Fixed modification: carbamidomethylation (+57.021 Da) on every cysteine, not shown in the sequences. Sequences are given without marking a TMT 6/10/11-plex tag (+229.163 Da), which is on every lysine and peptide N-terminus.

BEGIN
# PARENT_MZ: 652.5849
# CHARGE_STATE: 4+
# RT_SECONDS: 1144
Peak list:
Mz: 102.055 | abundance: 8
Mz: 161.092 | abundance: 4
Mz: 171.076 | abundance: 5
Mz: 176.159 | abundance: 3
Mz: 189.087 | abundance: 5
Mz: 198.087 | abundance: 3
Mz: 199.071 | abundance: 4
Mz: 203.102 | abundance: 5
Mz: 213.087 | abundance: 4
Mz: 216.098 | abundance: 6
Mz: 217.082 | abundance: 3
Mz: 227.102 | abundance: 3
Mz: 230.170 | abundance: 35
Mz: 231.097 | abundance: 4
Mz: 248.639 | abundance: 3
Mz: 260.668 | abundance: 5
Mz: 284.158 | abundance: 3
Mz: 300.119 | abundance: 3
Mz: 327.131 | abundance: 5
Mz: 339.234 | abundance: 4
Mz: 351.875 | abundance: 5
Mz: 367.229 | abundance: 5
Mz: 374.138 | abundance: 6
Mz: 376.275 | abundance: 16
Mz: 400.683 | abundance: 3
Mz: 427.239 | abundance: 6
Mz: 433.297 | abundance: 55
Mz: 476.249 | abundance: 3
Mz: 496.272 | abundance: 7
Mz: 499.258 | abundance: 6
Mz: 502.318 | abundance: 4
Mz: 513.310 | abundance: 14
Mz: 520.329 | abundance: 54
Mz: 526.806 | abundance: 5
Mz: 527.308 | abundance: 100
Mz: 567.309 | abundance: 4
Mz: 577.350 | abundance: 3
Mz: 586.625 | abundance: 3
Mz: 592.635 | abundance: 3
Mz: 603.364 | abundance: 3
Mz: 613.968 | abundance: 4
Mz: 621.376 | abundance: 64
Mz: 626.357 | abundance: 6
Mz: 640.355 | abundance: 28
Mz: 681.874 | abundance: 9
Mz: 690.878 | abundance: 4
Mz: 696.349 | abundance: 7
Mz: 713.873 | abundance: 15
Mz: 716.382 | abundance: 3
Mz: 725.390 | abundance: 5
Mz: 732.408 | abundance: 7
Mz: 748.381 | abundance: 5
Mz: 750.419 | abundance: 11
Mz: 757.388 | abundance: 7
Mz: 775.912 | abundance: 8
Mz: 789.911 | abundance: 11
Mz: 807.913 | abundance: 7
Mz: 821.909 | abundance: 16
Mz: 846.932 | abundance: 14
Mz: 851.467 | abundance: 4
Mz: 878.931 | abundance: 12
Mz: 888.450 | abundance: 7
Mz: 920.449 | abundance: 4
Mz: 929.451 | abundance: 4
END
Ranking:
1) HEAEKPEM(+15.99)SENTETSGK (99%)
Mods: oxidation on M8; Calculated monoisotopic mass: 2606.3102 Da; Error: +0.1 ppm; Backbone bonds with an ion: 15 of 16; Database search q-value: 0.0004; Organism: Rattus norvegicus; Order not fixed by the main ion series: P6-E7
Identified fragments: 102.055 [imm. E] | 161.092 [internal TS-CO] | 171.076 [internal TS-H2O] | 189.087 [internal TS] | 198.087 [internal NT-H2O] | 199.071 [internal SE-H2O] | 203.102 [internal TE-CO] | 213.087 [internal TE-H2O] | 216.098 [internal NT] | 217.082 [internal SE] | 227.102 [internal PE] | 230.170 [cleaved tag] | 231.097 [internal TE] | 248.639 [b_2²⁺] | 260.668 [y_3²⁺] | 284.158 [b_3²⁺] | 339.234 [a_1] | 351.875 [b_5³⁺] | 367.229 [b_1] | 374.138 [internal PEM(+15.99)] | 376.275 [y_1] | 427.239 [b_7³⁺] | 433.297 [y_2] | 476.249 [b_8³⁺] | 496.272 [b_2] | 502.318 [y_3-H2O] | 520.329 [y_3] | 527.308 [b_5²⁺] | 567.309 [b_3] | 603.364 [y_4-H2O] | 621.376 [y_4] | 640.355 [b_7²⁺] | 696.349 [b_4] | 713.873 [b_8²⁺] | 732.408 [y_5-H2O] | 748.381 [b_9-H2O²⁺] | 750.419 [y_5] | 757.388 [b_9²⁺] | 821.909 [b_10²⁺] | 851.467 [y_6] | 878.931 [b_11²⁺] | 920.449 [b_12-H2O²⁺] | 929.451 [b_12²⁺]

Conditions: The sample was taken from Rattus norvegicus. The digest was prepared with trypsin. MS/MS on Q Exactive, fragmentation by HCD.